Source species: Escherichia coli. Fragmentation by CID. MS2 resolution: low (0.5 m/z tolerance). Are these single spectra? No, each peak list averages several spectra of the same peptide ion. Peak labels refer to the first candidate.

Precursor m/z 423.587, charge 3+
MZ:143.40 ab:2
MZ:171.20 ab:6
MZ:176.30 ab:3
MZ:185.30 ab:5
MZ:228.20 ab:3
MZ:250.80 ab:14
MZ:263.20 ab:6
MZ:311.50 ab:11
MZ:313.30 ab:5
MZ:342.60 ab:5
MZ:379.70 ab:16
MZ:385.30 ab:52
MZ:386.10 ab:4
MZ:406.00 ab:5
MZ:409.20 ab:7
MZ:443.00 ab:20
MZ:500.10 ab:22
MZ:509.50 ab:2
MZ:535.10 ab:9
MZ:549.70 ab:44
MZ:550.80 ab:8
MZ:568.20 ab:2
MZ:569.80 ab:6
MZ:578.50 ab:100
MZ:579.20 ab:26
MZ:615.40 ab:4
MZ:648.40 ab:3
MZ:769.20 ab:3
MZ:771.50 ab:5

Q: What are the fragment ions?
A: b2 = 171.20, y4(2+) = 250.80, b6(2+) = 311.50, y3 or b7(2+) = 385.30, b4-NH3 = 409.20, b8(2+) = 443.00, y4 or y8(2+) = 500.10, y9(2+) = 549.70, y10(2+) = 578.50

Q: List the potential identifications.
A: LGVRPVFDPLR (near certain)

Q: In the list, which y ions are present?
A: y4, y9 and y10.

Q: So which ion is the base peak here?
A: What appears at m/z 578.50 is y10(2+), namely the last 10 residues (GVRPVFDPLR), charge 2+.